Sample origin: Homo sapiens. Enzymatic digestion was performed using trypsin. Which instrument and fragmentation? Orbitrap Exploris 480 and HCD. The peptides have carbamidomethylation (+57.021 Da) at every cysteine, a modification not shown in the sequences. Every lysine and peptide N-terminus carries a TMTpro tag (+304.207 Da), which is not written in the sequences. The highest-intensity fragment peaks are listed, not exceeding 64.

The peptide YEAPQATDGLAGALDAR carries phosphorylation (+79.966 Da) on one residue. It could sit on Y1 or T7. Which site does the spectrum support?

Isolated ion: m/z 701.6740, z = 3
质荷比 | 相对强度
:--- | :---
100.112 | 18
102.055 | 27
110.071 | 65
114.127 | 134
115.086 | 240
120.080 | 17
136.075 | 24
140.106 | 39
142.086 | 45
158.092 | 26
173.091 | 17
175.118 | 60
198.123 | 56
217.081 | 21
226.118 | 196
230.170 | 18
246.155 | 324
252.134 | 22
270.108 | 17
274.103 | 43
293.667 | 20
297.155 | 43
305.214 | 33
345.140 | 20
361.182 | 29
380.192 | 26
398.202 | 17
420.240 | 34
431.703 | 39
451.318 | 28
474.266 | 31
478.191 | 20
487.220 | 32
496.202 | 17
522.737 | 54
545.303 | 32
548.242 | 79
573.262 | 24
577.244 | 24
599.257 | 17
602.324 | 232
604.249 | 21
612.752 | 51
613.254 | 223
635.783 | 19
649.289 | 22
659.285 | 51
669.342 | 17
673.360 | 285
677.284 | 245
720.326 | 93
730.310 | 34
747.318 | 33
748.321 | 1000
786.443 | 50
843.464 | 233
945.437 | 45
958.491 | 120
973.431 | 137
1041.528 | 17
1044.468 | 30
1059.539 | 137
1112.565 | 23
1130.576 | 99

Site = Y1; peptide = Y[Phospho]EAPQATDGLAGALDAR. b2+ at 677.284, b3+ at 748.321 and b5+ at 973.431 can be matched with the modification on Y1, but not with it on T7.

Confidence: very high
Assignments:
- imm(E), 102.06
- imm(Y), 136.08
- y1-NH3+, 158.09
- internal AT, 173.09
- y1+, 175.12
- internal PQ-CO, 198.12
- internal TD, 217.08
- internal PQ, 226.12
- y2+, 246.16
- internal TDG, 274.10
- internal APQ, 297.16
- whole tag, 305.21
- internal ATDG, 345.14
- y3+, 361.18
- internal PQAT, 398.20
- y4+, 474.27
- y5+, 545.30
- b1+, 548.24
- y6+, 602.32
- a2+, 649.29
- y14-H2O++, 669.34
- y7+, 673.36
- b2+, 677.28
- a3+, 720.33
- b3-H2O+, 730.31
- b3+, 748.32
- y8+, 786.44
- y9+, 843.46
- a5+, 945.44
- y10+, 958.49
- b5+, 973.43
- y11-H2O+, 1041.53
- b6+, 1044.47
- y11+, 1059.54
- y12-H2O+, 1112.57
- y12+, 1130.58